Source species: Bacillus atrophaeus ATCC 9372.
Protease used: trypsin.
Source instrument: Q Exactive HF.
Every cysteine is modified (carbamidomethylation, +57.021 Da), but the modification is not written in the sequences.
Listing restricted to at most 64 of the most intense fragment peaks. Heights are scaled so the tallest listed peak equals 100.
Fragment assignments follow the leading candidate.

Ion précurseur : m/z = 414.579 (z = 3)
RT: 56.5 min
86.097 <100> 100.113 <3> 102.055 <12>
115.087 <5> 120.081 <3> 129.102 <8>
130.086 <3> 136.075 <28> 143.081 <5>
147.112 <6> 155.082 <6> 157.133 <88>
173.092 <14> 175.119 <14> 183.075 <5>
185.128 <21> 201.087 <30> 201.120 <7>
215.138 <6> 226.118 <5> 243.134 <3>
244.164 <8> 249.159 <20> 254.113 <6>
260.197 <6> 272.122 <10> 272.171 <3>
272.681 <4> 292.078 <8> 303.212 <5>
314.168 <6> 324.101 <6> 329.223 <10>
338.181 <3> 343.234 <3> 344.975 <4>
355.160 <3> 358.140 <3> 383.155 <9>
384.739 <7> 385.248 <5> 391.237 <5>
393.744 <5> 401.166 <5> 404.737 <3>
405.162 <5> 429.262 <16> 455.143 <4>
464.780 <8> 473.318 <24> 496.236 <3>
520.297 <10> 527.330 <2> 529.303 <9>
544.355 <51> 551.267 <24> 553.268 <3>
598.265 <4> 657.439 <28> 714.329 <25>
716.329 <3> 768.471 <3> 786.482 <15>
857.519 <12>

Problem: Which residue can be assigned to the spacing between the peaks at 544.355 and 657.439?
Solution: With a residue mass of 113.084, leucine or isoleucine (L/I) matches the gap of 113.084.

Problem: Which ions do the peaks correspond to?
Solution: 175.119 -> y1 +R | 303.212 -> y2 +K | 473.318 -> y4 +GI | 544.355 -> y5 +A | 272.681 -> y5 2+ | 657.439 -> y6 +I | 329.223 -> y6 2+ | 786.482 -> y7 +E | 393.744 -> y7 2+ | 857.519 -> y8 +A | 429.262 -> y8 2+ | 464.780 -> y9 2+ +A | 529.303 -> y10 2+ +E | 185.128 -> b2 +AI | 314.168 -> b3 +E | 527.330 -> y5-NH3 | 768.471 -> y7-H2O | 384.739 -> y7-H2O 2+ | 520.297 -> y10-H2O 2+ | 157.133 -> a2 | 115.087 -> int AA-CO | 143.081 -> int AA | 173.092 -> int EA-CO | 183.075 -> int EA-H2O | 201.087 -> int EA | 215.138 -> int IE-CO | 243.134 -> int IE | 254.113 -> int EAA-H2O | 272.122 -> int EAA | 401.166 -> int EAAE | 86.097 -> imm. L/I | 102.055 -> imm. E

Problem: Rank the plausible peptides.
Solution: AIEAAEIAGIKR
Confidence in the match: high, 99%